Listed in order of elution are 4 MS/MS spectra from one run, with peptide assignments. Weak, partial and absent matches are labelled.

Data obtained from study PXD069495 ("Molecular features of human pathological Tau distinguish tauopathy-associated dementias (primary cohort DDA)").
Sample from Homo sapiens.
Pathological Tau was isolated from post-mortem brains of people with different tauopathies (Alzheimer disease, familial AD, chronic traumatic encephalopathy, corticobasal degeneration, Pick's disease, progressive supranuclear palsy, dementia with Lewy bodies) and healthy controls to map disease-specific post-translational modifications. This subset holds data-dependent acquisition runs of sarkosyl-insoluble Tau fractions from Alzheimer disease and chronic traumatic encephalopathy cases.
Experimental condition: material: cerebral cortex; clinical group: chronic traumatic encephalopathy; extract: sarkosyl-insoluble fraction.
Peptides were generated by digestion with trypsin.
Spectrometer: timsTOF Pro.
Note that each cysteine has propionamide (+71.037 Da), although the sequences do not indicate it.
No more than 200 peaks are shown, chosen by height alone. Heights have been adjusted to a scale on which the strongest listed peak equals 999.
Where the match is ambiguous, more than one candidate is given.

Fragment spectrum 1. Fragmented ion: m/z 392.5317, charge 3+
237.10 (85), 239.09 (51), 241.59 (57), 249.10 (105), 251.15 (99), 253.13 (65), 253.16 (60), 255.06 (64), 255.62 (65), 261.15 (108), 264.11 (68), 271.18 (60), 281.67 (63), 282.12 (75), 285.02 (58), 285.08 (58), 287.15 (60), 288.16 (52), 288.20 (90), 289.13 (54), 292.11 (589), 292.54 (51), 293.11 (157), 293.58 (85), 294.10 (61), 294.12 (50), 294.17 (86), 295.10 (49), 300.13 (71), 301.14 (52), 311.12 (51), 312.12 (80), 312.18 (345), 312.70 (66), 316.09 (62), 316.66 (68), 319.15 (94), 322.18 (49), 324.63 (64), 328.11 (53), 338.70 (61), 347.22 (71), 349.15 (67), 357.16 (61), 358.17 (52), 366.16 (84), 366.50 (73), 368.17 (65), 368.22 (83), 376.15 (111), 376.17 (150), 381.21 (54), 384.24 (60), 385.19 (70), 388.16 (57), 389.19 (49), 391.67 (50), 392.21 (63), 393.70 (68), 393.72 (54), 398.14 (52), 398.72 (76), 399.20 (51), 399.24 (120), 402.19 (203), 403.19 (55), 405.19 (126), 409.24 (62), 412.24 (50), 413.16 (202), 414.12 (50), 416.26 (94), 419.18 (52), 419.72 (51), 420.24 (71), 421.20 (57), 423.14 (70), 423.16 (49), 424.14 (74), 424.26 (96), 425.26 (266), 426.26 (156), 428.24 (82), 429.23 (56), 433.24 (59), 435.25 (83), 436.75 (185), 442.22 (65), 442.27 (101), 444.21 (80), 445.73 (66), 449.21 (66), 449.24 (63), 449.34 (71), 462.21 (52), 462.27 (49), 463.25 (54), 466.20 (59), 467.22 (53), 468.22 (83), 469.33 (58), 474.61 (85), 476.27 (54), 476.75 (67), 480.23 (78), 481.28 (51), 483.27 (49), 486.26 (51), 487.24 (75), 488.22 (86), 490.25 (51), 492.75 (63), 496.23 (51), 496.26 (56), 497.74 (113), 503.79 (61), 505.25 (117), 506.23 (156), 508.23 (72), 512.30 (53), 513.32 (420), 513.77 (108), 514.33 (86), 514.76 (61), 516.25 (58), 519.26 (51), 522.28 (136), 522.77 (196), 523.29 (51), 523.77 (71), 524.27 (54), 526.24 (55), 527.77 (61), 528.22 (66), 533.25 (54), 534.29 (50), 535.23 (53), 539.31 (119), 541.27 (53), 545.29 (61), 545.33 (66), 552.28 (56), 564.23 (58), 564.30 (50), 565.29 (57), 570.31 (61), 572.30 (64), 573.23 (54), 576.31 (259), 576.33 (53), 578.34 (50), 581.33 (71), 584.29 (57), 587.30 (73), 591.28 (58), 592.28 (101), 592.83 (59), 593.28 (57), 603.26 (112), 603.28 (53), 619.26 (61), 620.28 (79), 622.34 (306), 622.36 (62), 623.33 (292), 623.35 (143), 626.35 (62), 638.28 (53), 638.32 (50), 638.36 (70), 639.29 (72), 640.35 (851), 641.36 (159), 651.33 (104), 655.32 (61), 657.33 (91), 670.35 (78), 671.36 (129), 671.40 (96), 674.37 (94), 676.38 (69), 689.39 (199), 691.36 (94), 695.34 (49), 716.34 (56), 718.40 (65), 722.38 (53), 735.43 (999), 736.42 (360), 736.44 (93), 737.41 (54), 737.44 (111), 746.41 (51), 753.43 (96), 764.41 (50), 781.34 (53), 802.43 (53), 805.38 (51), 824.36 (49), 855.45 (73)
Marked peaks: none
Best hit: no reliable match

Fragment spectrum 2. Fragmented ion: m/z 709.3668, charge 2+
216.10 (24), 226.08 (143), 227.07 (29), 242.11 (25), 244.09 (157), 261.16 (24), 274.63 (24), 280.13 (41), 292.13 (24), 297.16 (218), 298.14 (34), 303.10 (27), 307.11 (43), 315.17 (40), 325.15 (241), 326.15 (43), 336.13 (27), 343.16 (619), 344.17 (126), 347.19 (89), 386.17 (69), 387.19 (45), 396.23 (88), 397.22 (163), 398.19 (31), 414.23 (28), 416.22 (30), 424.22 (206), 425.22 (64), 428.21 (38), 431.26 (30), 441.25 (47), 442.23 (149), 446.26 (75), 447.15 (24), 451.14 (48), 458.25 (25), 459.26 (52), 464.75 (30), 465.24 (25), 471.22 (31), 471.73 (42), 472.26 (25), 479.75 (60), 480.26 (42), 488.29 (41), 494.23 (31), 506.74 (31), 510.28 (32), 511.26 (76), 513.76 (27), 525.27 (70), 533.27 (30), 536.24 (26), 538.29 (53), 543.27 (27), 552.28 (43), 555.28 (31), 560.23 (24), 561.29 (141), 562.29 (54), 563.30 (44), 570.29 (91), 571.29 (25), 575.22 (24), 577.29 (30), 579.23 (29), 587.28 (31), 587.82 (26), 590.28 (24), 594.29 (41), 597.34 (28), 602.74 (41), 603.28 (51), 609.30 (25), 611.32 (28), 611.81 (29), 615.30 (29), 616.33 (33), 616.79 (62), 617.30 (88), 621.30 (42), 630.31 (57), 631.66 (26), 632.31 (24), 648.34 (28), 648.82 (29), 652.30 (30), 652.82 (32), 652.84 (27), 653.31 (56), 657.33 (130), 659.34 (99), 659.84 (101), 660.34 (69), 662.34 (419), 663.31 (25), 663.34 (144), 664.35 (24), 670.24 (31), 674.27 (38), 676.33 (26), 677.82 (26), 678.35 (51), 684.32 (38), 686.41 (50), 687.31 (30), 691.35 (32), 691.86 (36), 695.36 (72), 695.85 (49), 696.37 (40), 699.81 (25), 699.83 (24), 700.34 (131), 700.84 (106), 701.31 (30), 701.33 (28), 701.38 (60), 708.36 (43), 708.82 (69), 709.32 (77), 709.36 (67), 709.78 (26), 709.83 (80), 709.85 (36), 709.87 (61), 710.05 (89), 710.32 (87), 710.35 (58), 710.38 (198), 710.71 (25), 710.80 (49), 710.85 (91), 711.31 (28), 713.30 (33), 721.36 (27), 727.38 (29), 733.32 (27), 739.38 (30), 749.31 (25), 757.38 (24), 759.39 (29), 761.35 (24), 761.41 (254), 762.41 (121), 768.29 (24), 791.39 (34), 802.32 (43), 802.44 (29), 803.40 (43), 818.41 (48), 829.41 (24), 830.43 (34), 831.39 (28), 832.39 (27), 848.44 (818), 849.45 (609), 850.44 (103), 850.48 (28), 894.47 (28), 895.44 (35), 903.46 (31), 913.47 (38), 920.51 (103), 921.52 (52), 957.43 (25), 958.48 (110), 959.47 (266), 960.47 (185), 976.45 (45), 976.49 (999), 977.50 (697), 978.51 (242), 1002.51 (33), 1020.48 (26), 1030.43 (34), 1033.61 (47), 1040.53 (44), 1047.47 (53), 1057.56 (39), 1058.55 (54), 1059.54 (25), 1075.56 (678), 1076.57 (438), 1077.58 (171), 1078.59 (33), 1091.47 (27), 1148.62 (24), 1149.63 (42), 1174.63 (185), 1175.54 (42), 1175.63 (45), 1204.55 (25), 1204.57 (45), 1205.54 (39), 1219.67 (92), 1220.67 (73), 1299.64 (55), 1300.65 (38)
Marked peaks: 347.19 [y3] | 446.26 [y4] | 561.29 [y5] | 662.34 [y6] | 761.41 [y7] | 848.44 [y8] | 976.49 [y9] | 1075.56 [y10] | 538.29 [y10(2+)] | 1174.63 [y11] | 587.82 [y11(2+)] | 244.09 [b2] | 343.16 [b3] | 442.23 [b4] | 570.29 [b5] | 657.33 [b6] | 830.43 [y8-H2O] | 958.48 [y9-H2O] | 959.47 [y9-NH3] | 479.75 [y9-H2O(2+)] | 1057.56 [y10-H2O] | 226.08 [b2-H2O] | 227.07 [b2-NH3] | 325.15 [b3-H2O] | 424.22 [b4-H2O] | 552.28 [b5-H2O] | 216.10 [a2] | 315.17 [a3] | 414.23 [a4] | 387.19 [internal TS[+27.9949]VA] | 416.22 [internal QSVT] | 441.25 [internal NVVQ] | 326.15 [b3-H2O 13C] | 344.17 [b3 13C] | 480.26 [y9-H2O(2+) 13C] | 571.29 [b5 13C] | 663.34 [y6 13C] | 762.41 [y7 13C] | 960.47 [y9-NH3 13C] | 977.50 [y9 13C] | 978.51 [y9 13C2] | 1076.57 [y10 13C] | 1077.58 [y10 13C2] | 1175.63 [y11 13C]
Best hit: ENVVQSVTS[+27.9949]VAEK - 90%
Calculated mass: 1416.7096 Da

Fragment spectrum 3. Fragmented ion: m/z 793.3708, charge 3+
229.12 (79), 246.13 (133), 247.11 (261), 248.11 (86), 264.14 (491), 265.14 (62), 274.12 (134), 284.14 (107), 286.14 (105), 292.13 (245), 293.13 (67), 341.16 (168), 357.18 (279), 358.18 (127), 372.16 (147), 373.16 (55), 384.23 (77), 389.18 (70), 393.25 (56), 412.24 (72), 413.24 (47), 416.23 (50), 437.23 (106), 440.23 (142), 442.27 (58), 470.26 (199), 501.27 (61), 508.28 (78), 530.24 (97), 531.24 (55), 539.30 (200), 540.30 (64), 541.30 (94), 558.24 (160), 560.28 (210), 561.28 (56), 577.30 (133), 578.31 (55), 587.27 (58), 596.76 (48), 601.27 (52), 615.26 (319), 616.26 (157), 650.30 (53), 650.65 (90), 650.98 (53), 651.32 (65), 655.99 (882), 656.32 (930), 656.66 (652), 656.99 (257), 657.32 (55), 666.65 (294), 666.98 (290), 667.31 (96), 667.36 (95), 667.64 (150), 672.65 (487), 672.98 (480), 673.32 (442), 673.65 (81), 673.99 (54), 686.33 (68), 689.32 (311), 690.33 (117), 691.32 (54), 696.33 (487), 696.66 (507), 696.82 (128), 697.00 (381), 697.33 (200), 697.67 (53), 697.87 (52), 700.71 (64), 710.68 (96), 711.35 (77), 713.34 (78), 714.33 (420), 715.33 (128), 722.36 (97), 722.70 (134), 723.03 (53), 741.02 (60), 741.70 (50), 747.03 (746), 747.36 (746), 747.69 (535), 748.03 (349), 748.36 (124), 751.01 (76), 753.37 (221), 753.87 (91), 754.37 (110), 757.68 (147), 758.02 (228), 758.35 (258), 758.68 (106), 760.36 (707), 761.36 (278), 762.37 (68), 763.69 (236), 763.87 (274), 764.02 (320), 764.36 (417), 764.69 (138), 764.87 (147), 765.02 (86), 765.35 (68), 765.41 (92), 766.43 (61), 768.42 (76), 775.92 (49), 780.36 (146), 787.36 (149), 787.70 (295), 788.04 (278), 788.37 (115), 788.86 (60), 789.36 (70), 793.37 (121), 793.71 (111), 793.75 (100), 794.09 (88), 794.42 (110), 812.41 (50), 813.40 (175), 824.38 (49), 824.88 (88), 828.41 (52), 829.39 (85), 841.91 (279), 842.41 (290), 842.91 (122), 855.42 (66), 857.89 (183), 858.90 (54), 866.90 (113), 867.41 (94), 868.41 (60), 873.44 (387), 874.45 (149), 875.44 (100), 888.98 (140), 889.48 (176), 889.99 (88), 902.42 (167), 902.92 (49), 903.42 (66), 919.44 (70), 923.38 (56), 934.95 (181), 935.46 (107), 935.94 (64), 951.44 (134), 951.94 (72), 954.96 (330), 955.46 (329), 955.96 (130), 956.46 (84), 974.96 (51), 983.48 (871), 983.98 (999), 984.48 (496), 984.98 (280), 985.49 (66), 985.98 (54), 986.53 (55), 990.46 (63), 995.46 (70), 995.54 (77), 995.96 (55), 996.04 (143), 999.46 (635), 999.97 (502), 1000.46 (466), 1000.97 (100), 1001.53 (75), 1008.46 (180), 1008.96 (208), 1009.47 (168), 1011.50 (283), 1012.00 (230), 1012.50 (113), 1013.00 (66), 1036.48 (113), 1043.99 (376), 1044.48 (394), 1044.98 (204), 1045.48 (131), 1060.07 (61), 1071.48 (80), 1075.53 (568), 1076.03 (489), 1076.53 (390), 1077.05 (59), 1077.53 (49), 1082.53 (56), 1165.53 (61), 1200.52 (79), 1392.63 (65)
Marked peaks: 393.25 [y3] | 508.28 [y4] | 596.76 [y9(2+)] | 902.42 [y15(2+)] | 995.46 [y16(2+)] | 1043.99 [y17(2+)] | 696.33 [y17(3+)] | 292.13 [b2] | 389.18 [b3] | 246.13 [y4-NH3(2+)] | 274.12 [b2-H2O] | 558.24 [b4-NH3] | 615.26 [b5-NH3] | 713.34 [b6-H2O] | 812.41 [b7-H2O] | 813.40 [b7-NH3] | 264.14 [a2] | 787.36 [parent-H2O(3+)] | 787.70 [parent-NH3(3+)] | 793.37 [parent(3+)] | 265.14 [a2 13C] | 293.13 [b2 13C] | 616.26 [b5-NH3 13C] | 696.66 [y17(3+) 13C] | 697.00 [y17(3+) 13C2] | 697.33 [y17(3+) 13C3] | 788.04 [parent-NH3(3+) 13C] | 788.37 [parent-NH3(3+) 13C2] | 793.71 [parent(3+) 13C] | 902.92 [y15(2+) 13C] | 903.42 [y15(2+) 13C2] | 995.96 [y16(2+) 13C] | 1044.48 [y17(2+) 13C] | 1044.98 [y17(2+) 13C2] | 1045.48 [y17(2+) 13C3]
Best hit: QYPWGVVQVENENH[+15.9949]CDFVK - 35%

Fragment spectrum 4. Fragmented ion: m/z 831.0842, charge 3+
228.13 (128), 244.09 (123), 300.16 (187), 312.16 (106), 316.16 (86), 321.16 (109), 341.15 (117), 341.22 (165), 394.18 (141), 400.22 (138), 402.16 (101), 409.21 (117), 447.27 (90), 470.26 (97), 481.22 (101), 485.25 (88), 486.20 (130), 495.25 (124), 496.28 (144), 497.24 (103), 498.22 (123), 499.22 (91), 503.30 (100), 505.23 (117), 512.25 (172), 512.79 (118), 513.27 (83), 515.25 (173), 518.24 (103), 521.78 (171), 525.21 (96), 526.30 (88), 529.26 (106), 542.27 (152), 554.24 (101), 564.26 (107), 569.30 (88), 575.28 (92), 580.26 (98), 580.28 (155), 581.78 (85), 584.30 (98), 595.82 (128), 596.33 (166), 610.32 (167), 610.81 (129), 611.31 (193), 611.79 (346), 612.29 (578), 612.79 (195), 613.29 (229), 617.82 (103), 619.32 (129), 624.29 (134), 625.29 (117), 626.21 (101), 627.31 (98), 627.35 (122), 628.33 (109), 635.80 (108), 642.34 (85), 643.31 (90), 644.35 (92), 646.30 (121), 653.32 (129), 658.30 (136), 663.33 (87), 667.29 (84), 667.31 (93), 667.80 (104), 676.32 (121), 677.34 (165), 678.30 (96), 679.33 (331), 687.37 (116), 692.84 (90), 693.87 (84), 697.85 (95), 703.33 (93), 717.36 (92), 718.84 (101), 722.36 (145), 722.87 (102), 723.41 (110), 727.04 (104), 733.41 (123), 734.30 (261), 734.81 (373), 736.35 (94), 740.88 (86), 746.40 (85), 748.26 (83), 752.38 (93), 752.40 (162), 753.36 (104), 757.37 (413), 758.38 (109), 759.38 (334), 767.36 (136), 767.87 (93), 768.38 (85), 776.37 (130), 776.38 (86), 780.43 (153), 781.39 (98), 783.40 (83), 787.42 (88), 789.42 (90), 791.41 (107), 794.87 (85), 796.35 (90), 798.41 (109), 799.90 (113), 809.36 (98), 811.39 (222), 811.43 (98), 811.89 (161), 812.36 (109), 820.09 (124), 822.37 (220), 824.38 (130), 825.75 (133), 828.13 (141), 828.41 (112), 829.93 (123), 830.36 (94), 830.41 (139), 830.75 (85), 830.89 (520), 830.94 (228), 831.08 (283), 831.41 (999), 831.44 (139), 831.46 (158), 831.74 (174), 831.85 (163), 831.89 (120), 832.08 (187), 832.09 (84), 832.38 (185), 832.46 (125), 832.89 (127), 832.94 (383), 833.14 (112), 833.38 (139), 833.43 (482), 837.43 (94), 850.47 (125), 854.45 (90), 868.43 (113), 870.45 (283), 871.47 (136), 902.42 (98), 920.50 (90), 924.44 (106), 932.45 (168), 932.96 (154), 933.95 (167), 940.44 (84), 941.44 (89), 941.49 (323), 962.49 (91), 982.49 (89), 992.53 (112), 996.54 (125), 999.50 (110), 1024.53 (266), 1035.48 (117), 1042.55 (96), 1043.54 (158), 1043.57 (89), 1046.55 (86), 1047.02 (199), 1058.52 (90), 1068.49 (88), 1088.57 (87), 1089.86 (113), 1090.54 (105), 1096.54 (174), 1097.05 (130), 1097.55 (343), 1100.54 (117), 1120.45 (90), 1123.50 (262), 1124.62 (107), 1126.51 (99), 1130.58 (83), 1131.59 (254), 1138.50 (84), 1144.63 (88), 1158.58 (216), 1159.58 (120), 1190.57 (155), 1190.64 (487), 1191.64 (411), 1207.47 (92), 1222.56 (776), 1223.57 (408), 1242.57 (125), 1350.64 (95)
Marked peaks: 542.27 [y4] | 679.33 [y5] | 940.44 [y7] | 1068.49 [y8] | 1222.56 [y10] | 611.79 [y10(2+)] | 1350.64 [y11] | 811.39 [y14(2+)] | 932.45 [y16(2+)] | 1096.54 [y19(2+)] | 300.16 [b3] | 515.25 [b5] | 628.33 [b6] | 757.37 [b7] | 870.45 [b8] | 941.49 [b9] | 1042.55 [b10] | 809.36 [y6-NH3] | 667.29 [y11-NH3(2+)] | 767.36 [y13-NH3(2+)] | 497.24 [b5-H2O] | 498.22 [b5-NH3] | 610.32 [b6-H2O] | 611.31 [b6-NH3] | 1024.53 [b10-H2O] | 831.08 [parent(3+)] | 400.22 [internal ATNI] | 402.16 [internal N[+0.9840]ATN] | 758.38 [b7 13C] | 811.89 [y14(2+) 13C] | 871.47 [b8 13C] | 932.96 [y16(2+) 13C] | 941.44 [y7 13C] | 1223.57 [y10 13C]
Best hit: LN[+0.9840]ATNIELATVQPGQNFHM[+15.9949]FTK - 45%; LNATN[+0.9840]IELATVQPGQNFHM[+15.9949]FTK - 20%; LNATN[+0.9840]IELATVQP[+15.9949]GQNFHMFTK - 15%
Too few site-determining ions to place the modification firmly.